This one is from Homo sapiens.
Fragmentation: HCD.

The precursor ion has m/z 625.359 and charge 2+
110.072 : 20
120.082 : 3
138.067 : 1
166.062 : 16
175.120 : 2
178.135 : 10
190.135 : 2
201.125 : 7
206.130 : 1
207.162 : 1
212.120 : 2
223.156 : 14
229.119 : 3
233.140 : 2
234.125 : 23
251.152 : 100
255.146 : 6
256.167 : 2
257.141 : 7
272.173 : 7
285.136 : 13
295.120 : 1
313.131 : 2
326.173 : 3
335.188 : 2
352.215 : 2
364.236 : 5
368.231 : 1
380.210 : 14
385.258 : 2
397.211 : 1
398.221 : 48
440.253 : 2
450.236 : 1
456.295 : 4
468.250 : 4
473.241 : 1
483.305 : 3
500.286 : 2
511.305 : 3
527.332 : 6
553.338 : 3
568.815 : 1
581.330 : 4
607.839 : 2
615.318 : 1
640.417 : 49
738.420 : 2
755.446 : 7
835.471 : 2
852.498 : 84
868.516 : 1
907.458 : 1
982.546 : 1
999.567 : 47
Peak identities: {"y1": 175.12, "y2": 272.17, "y3": 385.26, "y4": 456.30, "y5": 527.33, "y6": 640.42, "y7": 755.45, "y8": 852.50, "y9": 999.57, "y9 2+": 500.29, "y10 2+": 568.82, "b2": 251.15, "b3": 398.22, "y2-NH3": 255.15, "y3-NH3": 368.23, "y7-NH3": 738.42, "y8-NH3": 835.47, "y9-NH3": 982.55, "b2-H2O": 233.14, "b3-H2O": 380.21, "a2": 223.16, "DL-CO internal": 201.13, "DL internal": 229.12, "LAA internal": 256.17, "HF-CO internal": 257.14, "HF internal": 285.14, "PDL internal": 326.17, "PDLA internal": 397.21, "PDLAA internal": 468.25, "FPDL internal": 473.24, "PDLAAL internal": 581.33, "imm H": 110.07, "imm F": 120.08}
ID: LHFPDLAALPR (confidence 0.99)
Formula: C59H92N16O14
Bond coverage: 10 of 10
Order taken from the database: none